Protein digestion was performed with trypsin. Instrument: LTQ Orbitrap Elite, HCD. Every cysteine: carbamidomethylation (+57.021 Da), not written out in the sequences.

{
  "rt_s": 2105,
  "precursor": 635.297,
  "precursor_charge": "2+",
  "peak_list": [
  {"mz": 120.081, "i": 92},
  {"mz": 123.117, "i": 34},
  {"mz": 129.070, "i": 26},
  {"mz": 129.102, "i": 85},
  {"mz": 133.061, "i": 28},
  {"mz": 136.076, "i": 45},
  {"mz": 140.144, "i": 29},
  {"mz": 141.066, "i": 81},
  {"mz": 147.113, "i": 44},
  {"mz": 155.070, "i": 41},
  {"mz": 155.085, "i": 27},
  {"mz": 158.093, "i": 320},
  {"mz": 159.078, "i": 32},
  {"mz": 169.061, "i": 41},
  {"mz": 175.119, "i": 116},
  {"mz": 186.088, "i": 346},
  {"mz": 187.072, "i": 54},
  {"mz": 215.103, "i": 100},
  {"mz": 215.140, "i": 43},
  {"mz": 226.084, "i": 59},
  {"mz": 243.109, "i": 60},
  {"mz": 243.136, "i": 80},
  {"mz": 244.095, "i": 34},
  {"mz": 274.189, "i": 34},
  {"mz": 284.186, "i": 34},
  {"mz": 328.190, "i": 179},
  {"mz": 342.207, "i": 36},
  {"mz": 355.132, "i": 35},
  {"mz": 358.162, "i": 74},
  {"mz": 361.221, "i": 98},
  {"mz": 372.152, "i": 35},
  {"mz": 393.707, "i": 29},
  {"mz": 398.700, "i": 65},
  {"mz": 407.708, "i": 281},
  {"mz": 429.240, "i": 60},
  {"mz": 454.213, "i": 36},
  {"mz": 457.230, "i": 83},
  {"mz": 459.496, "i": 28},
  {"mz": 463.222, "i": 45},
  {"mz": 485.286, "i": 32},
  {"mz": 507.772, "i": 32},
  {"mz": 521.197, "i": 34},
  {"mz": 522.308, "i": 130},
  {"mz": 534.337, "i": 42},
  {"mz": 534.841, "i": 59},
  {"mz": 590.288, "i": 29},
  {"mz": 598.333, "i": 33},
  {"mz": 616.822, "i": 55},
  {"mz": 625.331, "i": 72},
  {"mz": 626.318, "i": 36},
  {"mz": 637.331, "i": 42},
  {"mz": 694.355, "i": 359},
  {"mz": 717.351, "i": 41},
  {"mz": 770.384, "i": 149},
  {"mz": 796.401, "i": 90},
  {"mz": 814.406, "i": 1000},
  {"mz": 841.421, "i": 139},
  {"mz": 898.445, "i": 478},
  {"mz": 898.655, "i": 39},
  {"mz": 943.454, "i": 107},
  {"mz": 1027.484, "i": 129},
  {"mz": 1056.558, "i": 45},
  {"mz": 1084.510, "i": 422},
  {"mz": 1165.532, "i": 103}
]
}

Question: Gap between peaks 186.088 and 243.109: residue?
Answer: gap=57.021; residue=glycine (G); residue mass=57.021

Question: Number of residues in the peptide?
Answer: Peptide length = 12 residues.

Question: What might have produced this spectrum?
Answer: NAGEGFGDFTVR
How sure: almost certain

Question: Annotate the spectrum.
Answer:
- y1 +R, 175.119
- y2 +V, 274.189
- y4 +FT, 522.308
- y5 +D, 637.331
- y6 +G, 694.355
- y7 +F, 841.421
- y8 +G, 898.445
- y9 +E, 1027.484
- y10 +G, 1084.510
- b2 +NA, 186.088
- b3 +G, 243.109
- b4 +E, 372.152
- b2-NH3, 169.061
- b3-NH3, 226.084
- a2, 158.093
- int GE-CO, 159.078
- int GE, 187.072
- int GEG, 244.095
- int DFTV, 463.222
- Imm-F, 120.081